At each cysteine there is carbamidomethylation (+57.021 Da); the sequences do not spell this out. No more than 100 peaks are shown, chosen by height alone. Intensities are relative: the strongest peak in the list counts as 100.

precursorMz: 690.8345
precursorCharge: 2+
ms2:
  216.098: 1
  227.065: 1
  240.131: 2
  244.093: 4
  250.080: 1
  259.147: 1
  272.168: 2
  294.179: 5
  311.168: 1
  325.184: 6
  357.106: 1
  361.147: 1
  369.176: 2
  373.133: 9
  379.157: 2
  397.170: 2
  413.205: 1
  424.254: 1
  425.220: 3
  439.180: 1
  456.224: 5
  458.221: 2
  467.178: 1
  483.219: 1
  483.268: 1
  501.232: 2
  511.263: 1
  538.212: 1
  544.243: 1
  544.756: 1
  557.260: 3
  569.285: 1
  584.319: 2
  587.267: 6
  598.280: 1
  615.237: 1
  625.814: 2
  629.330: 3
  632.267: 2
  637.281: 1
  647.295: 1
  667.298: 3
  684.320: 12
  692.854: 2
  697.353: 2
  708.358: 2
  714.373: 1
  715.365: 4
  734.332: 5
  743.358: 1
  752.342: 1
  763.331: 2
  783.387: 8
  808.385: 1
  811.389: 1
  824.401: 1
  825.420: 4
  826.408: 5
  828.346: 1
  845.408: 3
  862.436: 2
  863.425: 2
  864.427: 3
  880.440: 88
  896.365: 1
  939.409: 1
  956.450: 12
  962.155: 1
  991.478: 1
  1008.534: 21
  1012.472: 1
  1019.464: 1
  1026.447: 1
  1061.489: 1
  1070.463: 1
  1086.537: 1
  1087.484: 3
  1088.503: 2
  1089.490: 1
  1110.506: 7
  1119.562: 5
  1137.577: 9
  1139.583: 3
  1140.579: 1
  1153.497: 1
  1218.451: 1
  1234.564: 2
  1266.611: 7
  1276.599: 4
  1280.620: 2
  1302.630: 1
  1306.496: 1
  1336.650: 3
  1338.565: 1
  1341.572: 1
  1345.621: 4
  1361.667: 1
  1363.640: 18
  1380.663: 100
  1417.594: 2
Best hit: NEEKPVQMMFK (99%)
Precursor mass error: -2.4 ppm
Ions assigned: 216.098 = a2 | 227.065 = b2-NH3 | 244.093 = b2 | 294.179 = y2 | 325.184 = PVQ internal | 373.133 = b3 | 413.205 = b7++ | 425.220 = y3 | 456.224 = PVQM internal | 483.219 = b4-H2O | 501.232 = b4 | 538.212 = QMMF internal | 544.243 = b9++ | 569.285 = y9++ | 587.267 = PVQMM internal | 598.280 = b5 | 667.298 = y5-NH3 | 684.320 = y5 | 697.353 = b6 | 734.332 = PVQMMF internal | 783.387 = y6 | 808.385 = b7-NH3 | 825.420 = b7 | 863.425 = y7-NH3 | 880.440 = y7 | 939.409 = b8-NH3 | 956.450 = b8 | 1008.534 = y8 | 1070.463 = b9-NH3 | 1087.484 = b9 | 1119.562 = y9-H2O | 1137.577 = y9 | 1234.564 = b10 | 1266.611 = y10 | 1380.663 = precursor

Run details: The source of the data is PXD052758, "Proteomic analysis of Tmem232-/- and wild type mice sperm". The origin of the sample is Mus musculus. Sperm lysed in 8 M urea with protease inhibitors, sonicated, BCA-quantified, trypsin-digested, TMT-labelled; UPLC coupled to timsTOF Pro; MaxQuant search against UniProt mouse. Experimental condition: material: sperm from caudal epididymis; time: 8 weeks old; multiplexed genotypes: Tmem232 knockout and wild type. Proteolytic enzyme: trypsin. These spectra were measured on timsTOF Pro. Processing: isotope clusters collapsed and converted to charge 1; other peaks left as measured.